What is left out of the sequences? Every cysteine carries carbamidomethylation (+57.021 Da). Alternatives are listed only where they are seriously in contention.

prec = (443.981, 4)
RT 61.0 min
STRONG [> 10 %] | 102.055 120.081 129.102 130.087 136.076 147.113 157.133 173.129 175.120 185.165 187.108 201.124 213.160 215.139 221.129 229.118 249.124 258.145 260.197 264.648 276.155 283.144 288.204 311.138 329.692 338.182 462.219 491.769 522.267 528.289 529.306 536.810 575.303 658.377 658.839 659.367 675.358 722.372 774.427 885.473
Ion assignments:
| m/z | ion |
|---|---|
| 147.113 | y1 +K |
| 260.197 | y2 +L |
| 659.367 | y6 |
| 536.810 | y9^2+ +ERK |
| 658.839 | y11^2+ +ED |
| 129.102 | y1-H2O |
| 130.087 | y1-NH3 |
| 528.289 | y9-NH3^2+ |
| 215.139 | a2 |
| 102.055 | imm E |
Putative peptide: IEDVEDERKNLGDLK, probability 90%
PTMs: none
Calculated monoisotopic mass: 1771.8952 Da
Cleavages seen: 5 of 14
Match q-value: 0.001
Precursor neutral mass: 1771.895 Da

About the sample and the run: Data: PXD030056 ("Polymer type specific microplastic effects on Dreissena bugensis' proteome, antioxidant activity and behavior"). Taxon: Dreissena rostriformis bugensis. Sample conditions: material: digestive gland. Digestion of the proteins employed trypsin. Source instrument: Q Exactive HF-X.